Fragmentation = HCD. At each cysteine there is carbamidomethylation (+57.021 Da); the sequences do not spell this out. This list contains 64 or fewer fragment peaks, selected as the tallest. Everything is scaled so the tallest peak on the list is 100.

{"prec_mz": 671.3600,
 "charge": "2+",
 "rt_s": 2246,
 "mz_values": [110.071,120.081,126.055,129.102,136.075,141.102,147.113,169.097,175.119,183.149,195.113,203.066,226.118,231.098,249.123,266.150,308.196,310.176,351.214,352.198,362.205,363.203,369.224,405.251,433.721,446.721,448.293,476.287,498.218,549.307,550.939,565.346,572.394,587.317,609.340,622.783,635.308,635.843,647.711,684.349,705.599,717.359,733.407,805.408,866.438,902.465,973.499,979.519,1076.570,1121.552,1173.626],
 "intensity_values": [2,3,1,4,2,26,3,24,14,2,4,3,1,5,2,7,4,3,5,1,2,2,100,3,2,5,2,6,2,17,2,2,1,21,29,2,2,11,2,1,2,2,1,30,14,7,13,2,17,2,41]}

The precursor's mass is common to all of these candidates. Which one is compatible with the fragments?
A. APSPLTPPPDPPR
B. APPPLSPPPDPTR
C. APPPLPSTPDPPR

C, which is APPPLPSTPDPPR.

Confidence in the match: 99%
Peak annotations: {"141.102": "a2", "169.097": "b2", "175.119": "y1", "195.113": "internal-PP", "266.150": "b3", "308.196": "internal-PPL", "351.214": "y3-H2O", "352.198": "y3-NH3", "363.203": "b4", "369.224": "y3", "405.251": "internal-PPPL", "433.721": "y8++", "448.293": "a5", "476.287": "b5", "498.218": "internal-PSTPD", "587.317": "y11++", "635.843": "y12++", "866.438": "y8", "973.499": "b10", "979.519": "y9", "1076.570": "y10", "1173.626": "y11"}